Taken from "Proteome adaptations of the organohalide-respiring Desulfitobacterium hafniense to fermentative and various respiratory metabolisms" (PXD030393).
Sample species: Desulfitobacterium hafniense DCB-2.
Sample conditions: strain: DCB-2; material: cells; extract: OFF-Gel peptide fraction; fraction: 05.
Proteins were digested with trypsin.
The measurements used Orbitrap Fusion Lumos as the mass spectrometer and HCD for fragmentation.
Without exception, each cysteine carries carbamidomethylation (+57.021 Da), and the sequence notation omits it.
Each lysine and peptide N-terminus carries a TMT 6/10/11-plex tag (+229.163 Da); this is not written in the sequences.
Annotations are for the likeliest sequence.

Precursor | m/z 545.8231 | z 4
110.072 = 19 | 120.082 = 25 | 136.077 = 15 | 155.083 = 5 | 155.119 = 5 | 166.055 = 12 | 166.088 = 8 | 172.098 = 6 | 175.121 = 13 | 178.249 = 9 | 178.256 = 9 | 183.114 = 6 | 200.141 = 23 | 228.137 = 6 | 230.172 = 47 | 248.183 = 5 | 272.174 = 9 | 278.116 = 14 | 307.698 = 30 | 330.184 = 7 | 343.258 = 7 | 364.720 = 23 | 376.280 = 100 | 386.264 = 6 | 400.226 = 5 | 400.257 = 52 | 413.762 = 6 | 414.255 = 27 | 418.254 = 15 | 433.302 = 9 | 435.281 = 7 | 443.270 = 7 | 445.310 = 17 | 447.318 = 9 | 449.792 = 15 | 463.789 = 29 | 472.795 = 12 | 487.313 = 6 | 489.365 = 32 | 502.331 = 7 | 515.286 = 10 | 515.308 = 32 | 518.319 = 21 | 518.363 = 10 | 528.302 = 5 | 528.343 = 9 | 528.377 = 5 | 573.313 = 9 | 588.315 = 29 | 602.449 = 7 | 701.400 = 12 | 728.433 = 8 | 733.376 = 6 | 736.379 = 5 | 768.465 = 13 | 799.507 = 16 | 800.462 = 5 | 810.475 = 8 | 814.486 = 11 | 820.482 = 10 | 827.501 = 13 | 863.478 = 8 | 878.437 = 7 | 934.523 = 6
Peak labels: 110.072 -> immonium H, 230.172 -> cleaved tag, 376.280 -> y1, 386.264 -> b2, 487.313 -> a3, 489.365 -> y2, 515.308 -> b3, 602.449 -> y3, 733.376 -> b12++
Rank 1: VGEPVAQAM(ox)HAEIILK
Confidence: very likely
Chemical formula: C92[13C]8H168N22[15N]2O27S | Precursor mass error: +8.8 ppm | Explained intensity: 27% | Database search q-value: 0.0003 | Source protein: YlqD protein (Dhaf_0715, B8FVZ3) | Protein positions: 113-128 | Precursor neutral mass: 2179.263 Da | Residues the ladder does not order: V1-G2, P4-E12